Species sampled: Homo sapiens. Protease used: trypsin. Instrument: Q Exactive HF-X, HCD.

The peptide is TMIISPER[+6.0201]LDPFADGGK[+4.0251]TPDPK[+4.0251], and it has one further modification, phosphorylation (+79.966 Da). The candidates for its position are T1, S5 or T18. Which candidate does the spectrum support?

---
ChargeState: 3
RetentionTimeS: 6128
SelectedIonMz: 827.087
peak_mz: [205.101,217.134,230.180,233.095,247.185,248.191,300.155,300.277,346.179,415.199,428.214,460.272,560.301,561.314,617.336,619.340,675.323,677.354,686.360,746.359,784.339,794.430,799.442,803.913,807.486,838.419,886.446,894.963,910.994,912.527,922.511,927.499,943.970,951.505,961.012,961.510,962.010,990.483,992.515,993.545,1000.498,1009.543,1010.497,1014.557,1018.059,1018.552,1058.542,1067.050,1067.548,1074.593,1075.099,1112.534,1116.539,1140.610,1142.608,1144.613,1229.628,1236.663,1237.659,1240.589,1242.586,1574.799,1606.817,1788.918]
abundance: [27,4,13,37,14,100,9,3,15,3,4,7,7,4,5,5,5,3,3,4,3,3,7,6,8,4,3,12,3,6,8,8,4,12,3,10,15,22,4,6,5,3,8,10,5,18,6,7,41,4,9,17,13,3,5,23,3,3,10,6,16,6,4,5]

The site that agrees with b2 at 233.095 and b3 at 346.179 is S5 and not T1. The assignment to S5 agrees with y9 at 922.511, y12 at 1237.659 and b10 at 1242.586, while the assignment to T18 does not. Assigned site S5: TMIIS[+79.9663]PER[+6.0201]LDPFADGGK[+4.0251]TPDPK[+4.0251].

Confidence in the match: 99%
What each peak is:
- a2, 205.101
- y2-H2O, 230.180
- b2, 233.095
- y2, 248.191
- b3, 346.179
- y4, 460.272
- y5, 561.314
- internal PER[+6.0201]LD, 617.336
- y12(2+), 619.340
- p-H3PO4(3+), 794.430
- y8, 807.486
- b17-H3PO4(2+), 910.994
- y9, 922.511
- y17(2+), 927.499
- b18-H3PO4(2+), 961.510
- y18-H3PO4(2+), 962.010
- y10, 993.545
- b18(2+), 1010.497
- y19-H3PO4(2+), 1018.552
- y19-H2O(2+), 1058.542
- y19(2+), 1067.548
- y20-H3PO4(2+), 1075.099
- b20(2+), 1116.539
- y11, 1140.610
- b10-H3PO4, 1144.613
- y12, 1237.659
- b10, 1242.586
- b14-H3PO4, 1574.799